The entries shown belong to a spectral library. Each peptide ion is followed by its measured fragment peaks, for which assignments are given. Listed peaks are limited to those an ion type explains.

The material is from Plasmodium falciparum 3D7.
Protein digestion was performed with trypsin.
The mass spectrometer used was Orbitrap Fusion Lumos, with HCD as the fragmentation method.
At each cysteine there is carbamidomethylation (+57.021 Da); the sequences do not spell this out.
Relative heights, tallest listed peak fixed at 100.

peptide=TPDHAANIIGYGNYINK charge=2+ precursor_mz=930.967
110.072	31 = H immonium;
129.103	44 = y(1)-H2O;
136.076	83 = Y immonium;
147.113	30 = y(1);
209.103	18 = internal HA;
228.134	18 = internal NI;
244.126	32 = y(2)-NH3;
253.095	15 = internal DH;
261.156	100 = y(2);
314.133	16 = b(3);
335.138	17 = internal YGN;
374.239	30 = y(3);
451.193	29 = b(4);
522.231	48 = b(5);
537.295	16 = y(4);
593.265	23 = b(6);
707.310	52 = b(7);
792.402	19 = a(8);
820.397	75 = b(8);
871.434	22 = y(7);
928.463	61 = y(8);
933.482	44 = b(9);
990.512	25 = b(10);
1041.541	32 = y(9);
1153.556	16 = b(11);
1268.661	26 = y(11);
1324.635	24 = b(13);
1339.703	31 = y(12);
1410.721	19 = y(13);
1487.686	26 = b(14);
1600.781	16 = b(15)
ID confidence: 0.99